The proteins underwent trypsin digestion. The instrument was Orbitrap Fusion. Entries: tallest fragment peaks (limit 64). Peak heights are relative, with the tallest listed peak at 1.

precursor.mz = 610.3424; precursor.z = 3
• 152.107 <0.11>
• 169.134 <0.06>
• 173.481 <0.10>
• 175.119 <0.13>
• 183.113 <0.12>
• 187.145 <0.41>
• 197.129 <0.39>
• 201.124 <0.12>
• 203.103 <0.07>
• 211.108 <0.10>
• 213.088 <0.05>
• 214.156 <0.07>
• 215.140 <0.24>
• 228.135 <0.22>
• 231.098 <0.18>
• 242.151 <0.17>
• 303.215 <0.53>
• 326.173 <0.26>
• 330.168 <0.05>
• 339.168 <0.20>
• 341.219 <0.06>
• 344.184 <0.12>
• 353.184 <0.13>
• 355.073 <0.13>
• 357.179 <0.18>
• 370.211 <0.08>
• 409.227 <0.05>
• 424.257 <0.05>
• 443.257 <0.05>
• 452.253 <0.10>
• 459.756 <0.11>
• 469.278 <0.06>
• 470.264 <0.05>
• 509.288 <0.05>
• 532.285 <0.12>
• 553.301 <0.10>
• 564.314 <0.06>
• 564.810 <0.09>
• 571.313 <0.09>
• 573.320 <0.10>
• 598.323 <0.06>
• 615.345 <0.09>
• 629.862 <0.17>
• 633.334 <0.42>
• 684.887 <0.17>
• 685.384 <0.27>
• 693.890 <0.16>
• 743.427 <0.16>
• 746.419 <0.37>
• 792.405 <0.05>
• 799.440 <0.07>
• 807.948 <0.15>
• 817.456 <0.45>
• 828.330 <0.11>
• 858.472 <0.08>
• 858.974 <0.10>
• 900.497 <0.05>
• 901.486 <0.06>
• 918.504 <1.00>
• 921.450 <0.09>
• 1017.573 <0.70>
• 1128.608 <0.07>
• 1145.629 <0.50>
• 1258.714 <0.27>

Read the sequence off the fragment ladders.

A precursor at m/z 610.3424 with charge 3+ means a neutral mass of 1828.005 Da.

From the C-terminus, the y series, with water plus one proton (19.018) as its origin:
y1 175.119: +156.101 = R
y2 303.215: +128.096 = K
y4 532.285: +229.070 = tentatively D + N, order unknown
y5 633.334: +101.049 = T
y6 746.419: +113.085 = L/I
y7 817.456: +71.037 = A
y8 918.504: +101.048 = T
y9 1017.573: +99.069 = V
y10 1145.629: +128.056 = Q
y11 1258.714: +113.085 = L/I
Interval from the last y ion to the full peptide (MH+): 570.30 = a gap, not read here

b ladder (N-terminus first), start = proton (1.007):
b2 215.140: +214.133 = tentatively L/I + T, order unknown
b3 344.184: +129.044 = E
b4 443.257: +99.073 = V
b5 571.313: +128.056 = Q

Reading, N- to C-terminus: <214.133>EVQLQVTALT<229.070>KR (unresolved stretches are given as masses). L stands for leucine or isoleucine, which have the same mass.

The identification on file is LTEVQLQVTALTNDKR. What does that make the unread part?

Gap 214.133 -> LT (214.132)
Gap 229.070 -> ND (229.070)
Total: 1828.005 Da calculated, 1828.005 Da from the precursor.

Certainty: near certain
Fragment annotation: y(8) = 918.504 | y(9) = 1017.573 | y(2) = 303.215 | y(10) = 1145.629 | y(7) = 817.456 | y(5) = 633.334 | a(2) = 187.145 | b(2)-H2O = 197.129 | y(6) = 746.419 | y(12)-NH3^2+ = 685.384 | y(11) = 1258.714 | b(3)-H2O = 326.173 | b(2) = 215.140 | internal-VQ = 228.135 | internal-EVQ-H2O = 339.168 | internal-EVQ = 357.179 | internal-TE = 231.098 | y(11)^2+ = 629.862 | y(12)-H2O^2+ = 684.887 | internal-QL = 242.151 | y(13)^2+ = 743.427 | y(12)^2+ = 693.890 | y(14)^2+ = 807.948 | y(1) = 175.119 | b(3) = 344.184 | internal-VT = 201.124 | y(4) = 532.285 | internal-VT-H2O = 183.113 | y(8)^2+ = 459.756 | y(15)^2+ iso1 = 858.974 | b(5)-H2O = 553.301 | y(10)^2+ = 573.320 | y(10)-NH3^2+ = 564.810 | b(5) = 571.313 | internal-QLQ = 370.211 | y(15)^2+ = 858.472 | y(7)-H2O = 799.440 | internal-QL-CO = 214.156 | internal-TE-CO = 203.103 | y(10)-NH3 = 1128.608 | internal-VQL = 341.219 | internal-VQLQ = 469.278 | y(8)-NH3 = 901.486 | y(10)-H2O^2+ = 564.314 | y(9)^2+ = 509.288 | internal-TEV = 330.168 | internal-EVQL = 470.264 | y(8)-H2O = 900.497 | internal-TE-H2O = 213.088 | y(7)^2+ = 409.227 | b(4) = 443.257